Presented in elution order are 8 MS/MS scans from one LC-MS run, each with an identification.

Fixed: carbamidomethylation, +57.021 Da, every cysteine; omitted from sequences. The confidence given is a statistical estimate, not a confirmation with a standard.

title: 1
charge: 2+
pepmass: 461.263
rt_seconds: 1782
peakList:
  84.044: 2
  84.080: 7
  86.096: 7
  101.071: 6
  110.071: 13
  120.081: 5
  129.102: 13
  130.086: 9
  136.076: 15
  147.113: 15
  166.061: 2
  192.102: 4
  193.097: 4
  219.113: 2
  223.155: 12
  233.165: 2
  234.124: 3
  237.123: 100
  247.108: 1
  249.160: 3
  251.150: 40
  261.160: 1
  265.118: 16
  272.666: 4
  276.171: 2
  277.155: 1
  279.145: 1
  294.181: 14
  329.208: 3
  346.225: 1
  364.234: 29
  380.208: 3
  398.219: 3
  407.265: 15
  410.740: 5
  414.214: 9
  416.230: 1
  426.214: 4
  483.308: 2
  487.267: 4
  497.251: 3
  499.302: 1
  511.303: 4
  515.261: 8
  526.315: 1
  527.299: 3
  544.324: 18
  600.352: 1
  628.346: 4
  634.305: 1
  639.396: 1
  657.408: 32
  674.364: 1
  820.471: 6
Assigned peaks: 147.113 (y1 +K) | 294.181 (y2 +F) | 407.265 (y3 +I) | 544.324 (y4 +H) | 272.666 (y4^2+) | 657.408 (y5 +L) | 329.208 (y5^2+) | 820.471 (y6 +Y) | 410.740 (y6^2+) | 265.118 (b2 +TY) | 515.261 (b4 +LH) | 628.346 (b5 +I) | 129.102 (y1-H2O) | 130.086 (y1-NH3) | 276.171 (y2-H2O) | 277.155 (y2-NH3) | 526.315 (y4-H2O) | 527.299 (y4-NH3) | 247.108 (b2-H2O) | 497.251 (b4-H2O) | 237.123 (a2) | 487.267 (a4) | 600.352 (a5) | 223.155 (internal LH-CO) | 233.165 (internal IF-CO) | 251.150 (internal LH) | 261.160 (internal IF) | 364.234 (internal LHI) | 398.219 (internal HIF) | 414.214 (internal YLH) | 511.303 (internal LHIF) | 84.080 (imm. K-NH3) | 86.096 (imm. L/I) | 110.071 (imm. H) | 120.081 (imm. F) | 136.076 (imm. Y)
Rank 1: TYLHIFK
Est. probability: 0.99

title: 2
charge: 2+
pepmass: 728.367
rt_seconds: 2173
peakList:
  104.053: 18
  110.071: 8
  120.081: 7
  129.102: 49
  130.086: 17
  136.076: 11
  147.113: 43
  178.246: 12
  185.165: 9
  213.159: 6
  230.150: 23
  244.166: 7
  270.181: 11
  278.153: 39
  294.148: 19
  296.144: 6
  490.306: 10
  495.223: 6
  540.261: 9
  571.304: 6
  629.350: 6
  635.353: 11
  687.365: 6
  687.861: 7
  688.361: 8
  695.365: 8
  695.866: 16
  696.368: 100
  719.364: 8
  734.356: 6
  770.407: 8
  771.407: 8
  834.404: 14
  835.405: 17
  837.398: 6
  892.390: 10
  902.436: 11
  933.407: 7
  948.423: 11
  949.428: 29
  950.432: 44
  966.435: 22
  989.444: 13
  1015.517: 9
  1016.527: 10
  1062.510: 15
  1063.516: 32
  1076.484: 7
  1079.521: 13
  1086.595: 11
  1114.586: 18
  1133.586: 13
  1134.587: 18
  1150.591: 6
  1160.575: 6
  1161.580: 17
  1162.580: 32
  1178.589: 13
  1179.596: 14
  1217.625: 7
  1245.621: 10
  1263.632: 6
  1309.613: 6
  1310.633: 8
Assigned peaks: 147.113 (y1 +K) | 294.148 (y2 +M(ox)) | 571.304 (b5) | 734.356 (b6 +Y) | 835.405 (b7 +T) | 950.432 (b8 +D) | 1063.516 (b9 +L) | 1162.580 (b10 +V) | 1309.613 (b11 +M(ox)) | 129.102 (y1-H2O) | 130.086 (y1-NH3) | 230.150 (y2-CH4SO) | 771.407 (b7-CH4SO) | 933.407 (b8-NH3) | 1245.621 (b11-CH4SO) | 1134.587 (a10) | 696.368 (p-CH4SO^2+) | 719.364 (p-H2O^2+) | 104.053 (imm. M) | 136.076 (imm. Y)
Rank 1: RPGLM(ox)YTDLVM(ox)K
Est. probability: 0.90

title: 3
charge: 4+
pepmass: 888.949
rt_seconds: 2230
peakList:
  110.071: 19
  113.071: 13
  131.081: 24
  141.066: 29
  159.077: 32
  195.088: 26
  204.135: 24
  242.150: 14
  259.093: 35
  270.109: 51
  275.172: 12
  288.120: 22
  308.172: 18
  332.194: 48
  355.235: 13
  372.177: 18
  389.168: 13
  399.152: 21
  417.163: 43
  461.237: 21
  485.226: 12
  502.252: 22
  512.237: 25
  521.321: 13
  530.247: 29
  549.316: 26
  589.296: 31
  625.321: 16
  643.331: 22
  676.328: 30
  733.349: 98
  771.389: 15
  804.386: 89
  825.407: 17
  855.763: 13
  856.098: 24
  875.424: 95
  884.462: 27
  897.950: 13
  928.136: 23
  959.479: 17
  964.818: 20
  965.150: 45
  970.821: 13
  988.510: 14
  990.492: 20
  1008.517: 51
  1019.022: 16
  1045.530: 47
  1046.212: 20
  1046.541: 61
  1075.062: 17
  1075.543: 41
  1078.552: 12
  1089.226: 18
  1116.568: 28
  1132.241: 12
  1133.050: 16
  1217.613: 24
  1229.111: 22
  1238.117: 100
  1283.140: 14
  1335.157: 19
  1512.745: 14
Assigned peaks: 204.135 (y2 +GK) | 275.172 (y3 +A) | 332.194 (y4 +G) | 461.237 (y5 +E) | 589.296 (y7 +GA) | 676.328 (y8 +S) | 733.349 (y9 +G) | 804.386 (y10 +A) | 875.424 (y11 +A) | 988.510 (y12 +I) | 1045.530 (y13 +G) | 1116.568 (y14 +A) | 1217.613 (y15 +T) | 1512.745 (y18 +GTH) | 825.407 (y19^2+ +H) | 990.492 (y22^2+ +TQT) | 1075.543 (y24^2+ +GL) | 1133.050 (y25^2+ +D) | 1238.117 (y27^2+ +PL) | 1335.157 (y29^2+ +GH) | 928.136 (y30^3+ +I) | 970.821 (y31^3+ +Q) | 1008.517 (y32^3+ +L) | 1046.212 (y33^3+ +L) | 1089.226 (y34^3+ +E) | 1132.241 (y35^3+ +E) | 159.077 (b2 +GT) | 288.120 (b3 +E) | 417.163 (b4 +E) | 530.247 (b5 +L) | 643.331 (b6 +L) | 771.389 (b7 +Q) | 1078.552 (b10 +IGH) | 1283.140 (b25^2+) | 855.763 (b25^3+) | 1229.111 (y27-H2O^2+) | 141.066 (b2-H2O) | 270.109 (b3-H2O) | 399.152 (b4-H2O) | 512.237 (b5-H2O) | 625.321 (b6-H2O) | 131.081 (a2) | 389.168 (a4) | 502.252 (a5) | 195.088 (internal GH) | 242.150 (internal LQ) | 259.093 (internal EE) | 308.172 (internal IGH) | 355.235 (internal LLQ) | 372.177 (internal EEL) | 110.071 (imm. H) | 856.098 (b25^3+ 13C) | 1046.541 (y33^3+ 13C)
Rank 1: GTEELLQIGHPLDGLTQTHGTHTAGIAAGSGAEGAGK
Est. probability: 0.99

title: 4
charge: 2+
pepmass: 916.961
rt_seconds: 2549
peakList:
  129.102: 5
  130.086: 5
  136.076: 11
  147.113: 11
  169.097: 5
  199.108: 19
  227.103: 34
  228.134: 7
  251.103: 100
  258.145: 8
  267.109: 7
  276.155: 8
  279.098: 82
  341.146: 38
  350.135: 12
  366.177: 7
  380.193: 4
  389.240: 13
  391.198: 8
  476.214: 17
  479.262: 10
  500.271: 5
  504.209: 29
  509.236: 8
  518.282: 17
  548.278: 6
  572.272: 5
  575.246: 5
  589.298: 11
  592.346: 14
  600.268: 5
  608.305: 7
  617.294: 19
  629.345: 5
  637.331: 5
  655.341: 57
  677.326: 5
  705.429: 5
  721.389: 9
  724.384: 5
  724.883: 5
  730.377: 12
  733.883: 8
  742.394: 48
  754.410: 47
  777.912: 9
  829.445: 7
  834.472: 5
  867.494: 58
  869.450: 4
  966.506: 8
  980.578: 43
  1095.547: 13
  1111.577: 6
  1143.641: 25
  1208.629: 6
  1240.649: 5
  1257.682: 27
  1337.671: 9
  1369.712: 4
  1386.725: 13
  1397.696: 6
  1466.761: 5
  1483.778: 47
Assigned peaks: 147.113 (y1 +K) | 276.155 (y2 +E) | 389.240 (y3 +L) | 518.282 (y4 +E) | 655.341 (y5 +H) | 754.410 (y6 +V) | 867.494 (y7 +I) | 980.578 (y8 +I) | 1143.641 (y9 +Y) | 1257.682 (y10 +N) | 629.345 (y10^2+) | 1386.725 (y11 +E) | 1483.778 (y12 +P) | 742.394 (y12^2+) | 777.912 (y13^2+ +A) | 279.098 (b2 +DY) | 350.135 (b3 +A) | 129.102 (y1-H2O) | 130.086 (y1-NH3) | 258.145 (y2-H2O) | 500.271 (y4-H2O) | 637.331 (y5-H2O) | 1240.649 (y10-NH3) | 1369.712 (y11-NH3) | 1466.761 (y12-NH3) | 733.883 (y12-NH3^2+) | 251.103 (a2) | 169.097 (internal AP) | 199.108 (internal PE-CO) | 227.103 (internal PE) | 267.109 (internal HE) | 341.146 (internal PEN) | 366.177 (internal VHE) | 380.193 (internal HEL) | 391.198 (internal NYI) | 479.262 (internal IVHE) | 504.209 (internal PENY) | 509.236 (internal HELE) | 617.294 (internal PENYI) | 730.377 (internal PENYII) | 136.076 (imm. Y)
Rank 1: DYAPENYIIVHELEK
Est. probability: 0.99

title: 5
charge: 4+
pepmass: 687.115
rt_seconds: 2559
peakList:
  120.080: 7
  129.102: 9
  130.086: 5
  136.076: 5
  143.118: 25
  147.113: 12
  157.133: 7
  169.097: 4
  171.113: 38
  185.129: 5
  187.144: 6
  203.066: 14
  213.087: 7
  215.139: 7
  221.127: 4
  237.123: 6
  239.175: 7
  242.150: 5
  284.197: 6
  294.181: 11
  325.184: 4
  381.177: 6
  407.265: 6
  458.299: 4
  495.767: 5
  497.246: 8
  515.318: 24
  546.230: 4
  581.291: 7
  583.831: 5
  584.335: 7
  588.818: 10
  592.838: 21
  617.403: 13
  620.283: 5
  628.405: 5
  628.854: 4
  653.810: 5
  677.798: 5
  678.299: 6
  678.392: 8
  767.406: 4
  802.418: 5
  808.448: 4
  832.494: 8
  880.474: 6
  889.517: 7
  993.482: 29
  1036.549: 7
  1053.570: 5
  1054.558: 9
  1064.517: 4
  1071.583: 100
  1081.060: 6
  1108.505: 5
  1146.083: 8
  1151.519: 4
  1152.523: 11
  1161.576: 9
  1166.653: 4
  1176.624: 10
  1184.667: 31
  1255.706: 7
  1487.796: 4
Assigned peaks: 147.113 (y1 +K) | 880.474 (y7) | 1176.624 (y10 +PAQ) | 588.818 (y10^2+) | 1487.796 (y13 +PLT) | 808.448 (y14^2+ +K) | 1081.060 (y19^2+) | 171.113 (b2 +GL) | 242.150 (b3 +A) | 129.102 (y1-H2O) | 130.086 (y1-NH3) | 495.767 (y8-H2O^2+) | 325.184 (b4-H2O) | 143.118 (a2) | 136.076 (imm. Y)
Rank 1: GLATLEDGMEIKPLTPAQYEEALKK
Est. probability: 0.90

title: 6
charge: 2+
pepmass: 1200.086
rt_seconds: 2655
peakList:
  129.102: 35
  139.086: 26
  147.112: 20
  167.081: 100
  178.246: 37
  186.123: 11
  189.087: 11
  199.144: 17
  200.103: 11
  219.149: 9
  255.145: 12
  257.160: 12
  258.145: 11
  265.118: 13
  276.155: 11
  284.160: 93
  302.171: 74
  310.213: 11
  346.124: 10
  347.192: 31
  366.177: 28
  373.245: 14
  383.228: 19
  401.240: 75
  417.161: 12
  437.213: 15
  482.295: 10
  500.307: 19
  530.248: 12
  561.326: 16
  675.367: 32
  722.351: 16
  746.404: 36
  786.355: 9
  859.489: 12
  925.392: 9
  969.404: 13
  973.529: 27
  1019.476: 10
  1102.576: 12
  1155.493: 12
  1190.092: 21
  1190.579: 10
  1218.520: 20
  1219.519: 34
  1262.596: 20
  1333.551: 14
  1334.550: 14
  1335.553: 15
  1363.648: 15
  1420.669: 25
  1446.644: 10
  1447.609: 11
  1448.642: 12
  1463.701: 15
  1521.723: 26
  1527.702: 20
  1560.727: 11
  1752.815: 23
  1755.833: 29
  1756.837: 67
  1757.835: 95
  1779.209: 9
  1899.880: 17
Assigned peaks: 147.112 (y1 +K) | 276.155 (y2 +E) | 347.192 (y3 +A) | 561.326 (y5 +TI) | 675.367 (y6 +N) | 746.404 (y7 +A) | 859.489 (y8 +I) | 973.529 (y9 +N) | 1102.576 (y10 +E) | 1262.596 (y11 +C) | 1363.648 (y12 +T) | 1420.669 (y13 +G) | 1521.723 (y14 +T) | 1752.815 (y17 +GSS) | 1899.880 (y18 +F) | 189.087 (b2 +ST) | 302.171 (b3 +I) | 401.240 (b4 +V) | 500.307 (b5 +V) | 129.102 (y1-H2O) | 258.145 (y2-H2O) | 284.160 (b3-H2O) | 383.228 (b4-H2O) | 482.295 (b5-H2O) | 373.245 (a4) | 199.144 (internal VV)
Rank 1: STIVVFGSSTGTCENIANTIAEK
Est. probability: 0.90

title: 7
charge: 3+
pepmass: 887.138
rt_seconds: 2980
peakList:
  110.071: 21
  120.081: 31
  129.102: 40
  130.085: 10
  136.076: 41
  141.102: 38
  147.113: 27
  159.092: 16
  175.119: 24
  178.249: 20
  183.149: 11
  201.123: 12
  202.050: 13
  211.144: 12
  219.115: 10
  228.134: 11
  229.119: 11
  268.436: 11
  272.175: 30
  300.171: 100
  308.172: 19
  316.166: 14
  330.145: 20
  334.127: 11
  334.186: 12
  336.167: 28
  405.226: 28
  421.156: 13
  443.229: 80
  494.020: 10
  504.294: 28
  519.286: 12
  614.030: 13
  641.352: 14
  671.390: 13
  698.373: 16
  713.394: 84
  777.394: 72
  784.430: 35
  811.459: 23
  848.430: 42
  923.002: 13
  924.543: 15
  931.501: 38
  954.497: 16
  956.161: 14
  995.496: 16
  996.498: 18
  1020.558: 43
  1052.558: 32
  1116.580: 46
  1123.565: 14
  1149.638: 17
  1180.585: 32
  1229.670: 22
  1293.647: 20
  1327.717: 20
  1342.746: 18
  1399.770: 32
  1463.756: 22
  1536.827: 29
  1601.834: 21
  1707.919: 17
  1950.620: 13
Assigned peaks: 175.119 (y1 +R) | 777.394 (y7) | 848.430 (y8 +A) | 995.496 (y9 +F) | 1123.565 (y10 +Q) | 1180.585 (y11 +G) | 1293.647 (y12 +L) | 1463.756 (y14 +GL) | 954.497 (y18^2+) | 300.171 (b2 +IW) | 713.394 (y7-CH4SO) | 784.430 (y8-CH4SO) | 931.501 (y9-CH4SO) | 1116.580 (y11-CH4SO) | 1229.670 (y12-CH4SO) | 1342.746 (y13-CH4SO) | 1399.770 (y14-CH4SO) | 1536.827 (y15-CH4SO) | 272.175 (a2) | 308.172 (internal HAV) | 316.166 (internal FAP) | 110.071 (imm. H) | 120.081 (imm. F) | 159.092 (imm. W) | 996.498 (y9 13C)
Rank 1: IWEIPIHAVHGLLGQFAPSLGM(ox)TR
Est. probability: 0.90

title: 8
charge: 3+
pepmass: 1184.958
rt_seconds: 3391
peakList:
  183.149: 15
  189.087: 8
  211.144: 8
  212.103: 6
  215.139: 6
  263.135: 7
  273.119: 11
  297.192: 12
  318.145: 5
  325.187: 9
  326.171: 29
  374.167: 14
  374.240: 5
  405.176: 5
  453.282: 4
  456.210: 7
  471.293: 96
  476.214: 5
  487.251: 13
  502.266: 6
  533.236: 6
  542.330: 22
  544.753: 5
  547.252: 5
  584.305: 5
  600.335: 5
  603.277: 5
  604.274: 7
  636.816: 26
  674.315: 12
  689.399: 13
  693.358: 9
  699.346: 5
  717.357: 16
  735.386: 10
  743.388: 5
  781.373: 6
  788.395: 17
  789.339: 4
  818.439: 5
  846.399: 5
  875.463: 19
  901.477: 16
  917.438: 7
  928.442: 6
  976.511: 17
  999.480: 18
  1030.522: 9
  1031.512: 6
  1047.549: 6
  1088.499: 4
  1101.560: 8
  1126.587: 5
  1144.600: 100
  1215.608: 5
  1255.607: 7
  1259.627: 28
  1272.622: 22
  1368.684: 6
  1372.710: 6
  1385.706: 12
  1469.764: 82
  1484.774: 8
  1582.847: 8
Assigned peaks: 374.240 (y4) | 471.293 (y5 +P) | 542.330 (y6 +A) | 689.399 (y7 +F) | 818.439 (y8 +E) | 875.463 (y9 +G) | 976.511 (y10 +T) | 1047.549 (y11 +A) | 1144.600 (y12 +P) | 1259.627 (y13 +D) | 1372.710 (y14 +I) | 1469.764 (y15 +P) | 735.386 (y15^2+) | 1582.847 (y16 +L) | 502.266 (b5) | 717.357 (b7 +SQ) | 788.395 (b8 +A) | 901.477 (b9 +I) | 1030.522 (b10 +E) | 1101.560 (b11 +A) | 1215.608 (b12 +N) | 1272.622 (b13 +G) | 1385.706 (b14 +L) | 1484.774 (b15 +V) | 1126.587 (y12-H2O) | 699.346 (b7-H2O) | 1255.607 (b13-NH3) | 1368.684 (b14-NH3) | 183.149 (internal LP-CO) | 189.087 (internal TS) | 211.144 (internal LP) | 212.103 (internal PGG) | 215.139 (internal IT) | 273.119 (internal SGQ) | 318.145 (internal GPY) | 325.187 (internal PGGI) | 326.171 (internal PID) | 374.167 (internal TSGQ) | 405.176 (internal GPYS) | 456.210 (internal PATGE) | 476.214 (internal PYSQ) | 547.252 (internal PYSQA) | 603.277 (internal PATGEF)
Rank 1: AIGPYSQAIEANGLVITSGQLPIDPATGEFAPGGIK
Est. probability: 0.99

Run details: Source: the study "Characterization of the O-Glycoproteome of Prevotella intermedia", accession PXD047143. The sample analysed here came from Prevotella intermedia ATCC 25611 = DSM 20706. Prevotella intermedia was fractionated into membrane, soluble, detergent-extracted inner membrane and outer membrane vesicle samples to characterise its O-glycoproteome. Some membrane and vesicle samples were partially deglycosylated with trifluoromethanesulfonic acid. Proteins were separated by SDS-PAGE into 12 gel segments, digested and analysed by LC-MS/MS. Recorded for this sample: strain: ATCC 25611. Proteins were digested with trypsin. Instrument = Orbitrap Fusion Lumos.